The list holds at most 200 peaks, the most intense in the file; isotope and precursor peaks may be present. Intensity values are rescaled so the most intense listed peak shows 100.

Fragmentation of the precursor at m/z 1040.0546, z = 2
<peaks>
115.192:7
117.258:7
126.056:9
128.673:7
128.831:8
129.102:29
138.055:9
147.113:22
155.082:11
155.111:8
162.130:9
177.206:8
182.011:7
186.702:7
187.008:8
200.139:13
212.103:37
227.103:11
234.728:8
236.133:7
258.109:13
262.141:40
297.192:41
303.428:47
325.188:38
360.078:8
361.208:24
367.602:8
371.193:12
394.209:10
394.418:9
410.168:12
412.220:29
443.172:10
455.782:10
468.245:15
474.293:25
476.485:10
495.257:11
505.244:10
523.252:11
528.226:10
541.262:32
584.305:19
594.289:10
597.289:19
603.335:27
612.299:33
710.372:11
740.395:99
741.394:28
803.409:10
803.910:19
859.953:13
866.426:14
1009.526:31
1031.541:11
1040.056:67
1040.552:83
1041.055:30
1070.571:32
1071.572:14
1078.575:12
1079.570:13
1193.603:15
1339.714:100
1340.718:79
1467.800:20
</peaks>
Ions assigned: 147.11 y1 +K, 262.14 y2 +D, 361.21 y3 +V, 474.29 y4 +I, 603.34 y5 +E, 1070.57 y9, 1339.71 y12 +PAT, 1467.80 y13 +K, 155.08 b2 +PG, 212.10 b3 +G, 325.19 b4 +L, 412.22 b5 +S, 541.26 b6 +E, 612.30 b7 +A, 740.40 b8 +K, 1009.53 b11 +PAT, 803.41 b16(2+), 859.95 b17(2+) +I, 129.10 y1-18, 394.21 b5-18, 523.25 b6-18, 594.29 b7-18, 297.19 a4, 584.31 a7, 1031.54 precursor-17(2+), 1040.06 precursor(2+), 200.14 internal AK, 227.10 internal PE, 258.11 internal QE, 371.19 internal EIQ, 468.25 internal PEIQ, 597.29 internal PEIQE, 710.37 internal PEIQEI, 741.39 b8 isotope, 1040.55 precursor(2+) isotope, 1041.06 precursor(2+) 2nd isotope, 1071.57 y9 isotope, 1340.72 y12 isotope
Possible identities:
* PGGLSEAKPATPEIQEIVDK (very high, 99%)
Modifications: none
Formula: C91H151N23O32
Theoretical neutral mass: 2078.0895 Da
Mass error: +2.5 ppm
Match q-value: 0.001
Protein match: Cystatin-A (CSTA, P01040)
Location: 3-22
Species: Homo sapiens

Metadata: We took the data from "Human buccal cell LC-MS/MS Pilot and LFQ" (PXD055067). Organism(s): Homo sapiens. Experimental condition: material: buccal epithelial cells; clinical group: healthy control. The proteins had been digested by trypsin. MS/MS on Q Exactive HF-X, fragmentation by HCD.